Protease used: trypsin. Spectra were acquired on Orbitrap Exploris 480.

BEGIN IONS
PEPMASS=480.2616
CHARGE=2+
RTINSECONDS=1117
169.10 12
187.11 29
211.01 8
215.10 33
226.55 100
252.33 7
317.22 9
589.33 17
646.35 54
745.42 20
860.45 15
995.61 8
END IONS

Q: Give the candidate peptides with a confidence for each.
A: VDVGGGGTVAK (high)

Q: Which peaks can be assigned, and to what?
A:
317.22,y3
589.33,y7
646.35,y8
745.42,y9
860.45,y10
215.10,b2
187.11,a2